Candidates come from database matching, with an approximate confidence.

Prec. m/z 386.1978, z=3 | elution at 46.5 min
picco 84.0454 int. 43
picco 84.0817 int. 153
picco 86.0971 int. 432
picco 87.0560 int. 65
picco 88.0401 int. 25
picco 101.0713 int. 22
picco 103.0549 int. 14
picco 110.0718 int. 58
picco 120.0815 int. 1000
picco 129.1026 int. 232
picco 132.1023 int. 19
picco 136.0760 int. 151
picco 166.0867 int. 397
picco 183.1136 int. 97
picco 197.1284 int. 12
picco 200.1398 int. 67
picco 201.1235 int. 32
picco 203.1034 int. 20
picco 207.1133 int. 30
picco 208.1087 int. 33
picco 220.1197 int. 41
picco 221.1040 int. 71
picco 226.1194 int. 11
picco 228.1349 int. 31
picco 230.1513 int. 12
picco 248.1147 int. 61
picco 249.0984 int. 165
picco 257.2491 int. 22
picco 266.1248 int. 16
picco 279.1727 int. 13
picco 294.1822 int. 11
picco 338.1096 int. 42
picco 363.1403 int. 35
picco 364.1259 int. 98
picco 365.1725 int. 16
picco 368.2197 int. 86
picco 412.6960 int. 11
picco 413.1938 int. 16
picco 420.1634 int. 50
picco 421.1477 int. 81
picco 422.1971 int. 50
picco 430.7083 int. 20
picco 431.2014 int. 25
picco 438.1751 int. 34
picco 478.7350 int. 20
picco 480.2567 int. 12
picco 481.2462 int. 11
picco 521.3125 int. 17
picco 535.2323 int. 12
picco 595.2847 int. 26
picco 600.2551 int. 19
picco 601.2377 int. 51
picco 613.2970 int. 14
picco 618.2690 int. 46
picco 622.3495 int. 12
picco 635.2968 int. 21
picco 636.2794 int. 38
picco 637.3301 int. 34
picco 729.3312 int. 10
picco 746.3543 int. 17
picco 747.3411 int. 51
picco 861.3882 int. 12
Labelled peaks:
166.0867 → y1 +F
279.1727 → y2 +L
521.3125 → y4 +KN
622.3495 → y5 +T
266.1248 → b2 +QH
438.1751 → b4 +DG
535.2323 → b5 +P
636.2794 → b6 +T
248.1147 → b2-H2O
249.0984 → b2-NH3
363.1403 → b3-H2O
364.1259 → b3-NH3
420.1634 → b4-H2O
421.1477 → b4-NH3
618.2690 → b6-H2O
746.3543 → b7-H2O
747.3411 → b7-NH3
861.3882 → b8-NH3
430.7083 → b8-H2O^2+
431.2014 → b8-NH3^2+
101.0713 → a1
200.1398 → internal NL-CO
228.1349 → internal NL
230.1513 → internal TK
84.0454 → imm(Q-NH3)
84.0817 → imm(K-NH3)
86.0971 → imm(L/I)
87.0560 → imm(N)
88.0401 → imm(D)
110.0718 → imm(H)
120.0815 → imm(F)
Hits: {"QHDGPTKNLF": 0.99}
Modifications: none; Chemical formula: C51H77N15O16; Calculated mass: 1155.5673 Da; Mass error: +3.7 ppm; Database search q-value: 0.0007; From protein: Kinesin-associated protein 3 (KIFAP3, Q92845); Stretches of unproven order: Q1-H2, D3-G4, K7-N8

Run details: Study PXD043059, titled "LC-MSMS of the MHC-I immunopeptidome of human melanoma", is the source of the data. Taxonomy: Homo sapiens. The sample: extract: MHC class I immunoprecipitated peptides. The experiment did not involve protease digestion of the sample. Note that the instrument was orbitrap.